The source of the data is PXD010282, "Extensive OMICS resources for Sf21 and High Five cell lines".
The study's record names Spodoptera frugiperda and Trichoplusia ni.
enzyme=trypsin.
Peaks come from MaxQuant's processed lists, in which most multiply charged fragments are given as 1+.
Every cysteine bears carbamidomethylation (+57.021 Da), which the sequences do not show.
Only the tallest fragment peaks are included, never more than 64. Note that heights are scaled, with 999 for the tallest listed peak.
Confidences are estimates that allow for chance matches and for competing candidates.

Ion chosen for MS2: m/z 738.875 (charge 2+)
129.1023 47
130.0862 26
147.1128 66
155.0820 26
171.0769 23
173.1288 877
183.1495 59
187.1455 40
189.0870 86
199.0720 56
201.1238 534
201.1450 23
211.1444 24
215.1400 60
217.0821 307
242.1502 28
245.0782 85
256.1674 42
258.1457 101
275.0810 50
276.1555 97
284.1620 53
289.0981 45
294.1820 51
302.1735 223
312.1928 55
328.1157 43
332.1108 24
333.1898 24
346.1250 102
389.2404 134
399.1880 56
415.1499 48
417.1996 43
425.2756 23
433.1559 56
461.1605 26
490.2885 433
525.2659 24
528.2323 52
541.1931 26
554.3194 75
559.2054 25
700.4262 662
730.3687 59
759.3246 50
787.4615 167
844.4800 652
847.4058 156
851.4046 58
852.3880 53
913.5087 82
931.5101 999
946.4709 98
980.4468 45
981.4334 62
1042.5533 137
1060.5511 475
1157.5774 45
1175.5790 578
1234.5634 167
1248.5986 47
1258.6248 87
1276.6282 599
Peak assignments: 147.1128 [y1]; 276.1555 [y2]; 389.2404 [y3]; 490.2885 [y4]; 700.4262 [y6]; 787.4615 [y7]; 844.4800 [y8]; 931.5101 [y9]; 1060.5511 [y10]; 1175.5790 [y11]; 1276.6282 [y12]; 201.1238 [b2]; 302.1735 [b3]; 417.1996 [b4]; 129.1023 [y1-H2O]; 130.0862 [y1-NH3]; 258.1457 [y2-H2O]; 913.5087 [y9-H2O]; 1042.5533 [y10-H2O]; 1157.5774 [y11-H2O]; 1258.6248 [y12-H2O]; 284.1620 [b3-H2O]; 399.1880 [b4-H2O]; 528.2323 [b5-H2O]; 759.3246 [b8-H2O]; 173.1288 [a2]; 730.3687 [precursor-NH3²⁺]; 183.1495 [internal PI-CO]; 187.1455 [internal LT-CO]; 189.0870 [internal TD-CO]; 199.0720 [internal TD-H2O]; 211.1444 [internal PI]; 215.1400 [internal LT]; 217.0821 [internal TD]; 245.0782 [internal DE]; 294.1820 [internal PIT-H2O]; 312.1928 [internal PIT]; 328.1157 [internal TDE-H2O]; 332.1108 [internal DES]; 346.1250 [internal TDE]; 425.2756 [internal PITL]; 433.1559 [internal TDES]; 554.3194 [internal PITLE]
Likeliest peptide: SLTDESGSPITLEK (99%)
Modifications: none; Molecular formula: C62H105N15O26; Calculated mass: 1475.7355 Da; Share of listed intensity explained: 89%; Taxon: Trichoplusia ni; Residues the ladder does not order: S1-L2, P9-I10